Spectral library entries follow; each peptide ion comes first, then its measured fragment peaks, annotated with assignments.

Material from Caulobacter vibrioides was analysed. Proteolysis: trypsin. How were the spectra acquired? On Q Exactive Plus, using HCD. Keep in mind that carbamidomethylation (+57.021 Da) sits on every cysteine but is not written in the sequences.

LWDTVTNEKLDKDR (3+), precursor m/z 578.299
(129.102, 11.90)
(130.065, 10.44)
(132.081, 22.55)
(136.075, 3.63)
(141.102, 100.00)
(159.091, 33.79) (Imm-W)
(166.062, 5.17)
(170.060, 5.89)
(173.129, 17.11) (int TV-CO)
(175.119, 54.88) (y1)
(187.071, 6.51)
(187.086, 30.71)
(187.143, 3.54)
(189.087, 8.61) (int DT-CO)
(199.071, 8.40) (int DT-H2O)
(201.123, 11.19) (int TV)
(216.098, 6.97) (int TN)
(217.082, 19.96) (int DT)
(227.155, 5.18)
(235.119, 11.63)
(239.096, 5.40)
(272.175, 53.08) (a2)
(285.086, 5.83)
(290.146, 3.82) (y2)
(298.139, 22.53) (int DTV-H2O)
(300.171, 26.93) (b2)
(302.116, 4.11)
(316.149, 5.28) (int DTV)
(345.140, 6.82) (int TNE)
(355.068, 9.87)
(357.066, 3.54)
(373.219, 3.78)
(385.151, 3.51) (int WDT-H2O)
(403.161, 9.37) (int WDT)
(415.196, 3.59) (b3)
(417.197, 7.75) (int DTVT)
(418.242, 30.00) (y3)
(430.204, 3.73)
(509.266, 6.54) (y8++)
(533.267, 14.05) (y4)
(534.931, 3.84)
(535.265, 6.35) (b9-H2O++)
(545.928, 3.38)
(551.282, 7.33) (y9-NH3++)
(559.794, 34.38) (y9++)
(609.327, 17.74) (y10++)
(646.356, 16.81) (y5)
(659.850, 34.11) (y11++)
(700.343, 6.28)
(708.358, 13.45) (y12-H2O++)
(708.854, 15.06) (y12-NH3++)
(717.364, 80.37) (y12++)
(721.362, 3.45)
(722.362, 6.20)
(723.367, 7.17)
(741.346, 6.23)
(749.364, 20.37)
(774.447, 16.20) (y6)
(801.891, 7.06) (y13-NH3++)
(810.400, 23.83) (y13++)
(903.497, 10.60) (y7)
(1017.530, 22.16) (y8)
(1101.553, 8.17) (y9-NH3)
(1118.580, 35.03) (y9)
Confidence: near certain

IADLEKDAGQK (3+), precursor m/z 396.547
(67.094, 2.45)
(67.098, 4.05)
(69.071, 6.88)
(70.066, 3.68)
(84.045, 2.63) (Imm-E-H2O)
(84.081, 13.09) (Imm-K-NH3)
(86.097, 100.00) (Imm-L/I)
(101.072, 2.02) (Imm-Q)
(102.056, 1.73) (Imm-E)
(129.102, 16.33) (y1-H2O)
(130.086, 6.15) (y1-NH3)
(141.065, 1.62)
(147.113, 7.01) (y1)
(157.133, 6.05) (a2)
(159.077, 2.69) (int AD-CO)
(185.129, 2.70) (b2)
(187.071, 3.54) (int AD)
(201.123, 8.03) (int DL-CO)
(215.139, 1.77)
(221.961, 1.75)
(229.119, 2.39) (int DL)
(239.971, 3.73)
(240.134, 2.66)
(258.144, 1.44) (y2-NH3)
(278.024, 2.29)
(300.155, 3.44) (b3)
(315.166, 1.79) (y3-NH3)
(403.228, 3.81) (y4)
(444.741, 4.22) (y8++)
(502.257, 2.62) (y9++)
(518.253, 3.80) (y5)
(537.774, 4.43) (y10++)
(646.353, 3.82) (y6)
(775.392, 3.18) (y7)
Confidence: near certain

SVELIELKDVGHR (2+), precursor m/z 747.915
(110.072, 30.78) (Imm-H)
(112.087, 6.35) (Imm-R-NH3)
(120.081, 4.84)
(129.102, 22.17)
(136.075, 5.85)
(138.066, 6.40)
(141.102, 8.16)
(147.113, 8.18)
(159.113, 69.08) (a2)
(175.119, 42.88) (y1)
(183.149, 6.21)
(187.108, 84.13) (b2)
(199.144, 24.84)
(199.181, 25.58) (int LI-CO)
(201.106, 7.47)
(201.123, 6.70)
(215.139, 9.35) (int EL-CO)
(223.155, 37.45)
(227.175, 8.22) (int LI)
(228.462, 5.94)
(229.100, 27.97)
(243.134, 10.90) (int EL)
(251.150, 25.50)
(285.163, 7.17)
(316.116, 7.75)
(316.150, 100.00) (b3)
(330.148, 8.43)
(330.184, 26.26)
(348.159, 89.76)
(348.229, 6.27)
(369.198, 18.94) (y3)
(401.223, 9.00)
(419.193, 6.43)
(429.234, 47.19) (b4)
(468.267, 64.02) (y4)
(533.803, 26.22) (y9++)
(542.315, 7.73) (b5)
(583.291, 33.01) (y5)
(584.287, 8.17)
(590.348, 7.99) (y10++)
(654.864, 16.69) (y11++)
(711.391, 32.54) (y6)
(824.476, 30.72) (y7)
(935.504, 6.98) (y8-H2O)
(953.516, 82.64) (y8)
(1066.600, 48.88) (y9)
(1179.674, 8.21) (y10)
(1308.707, 17.90) (y11)
Confidence: near certain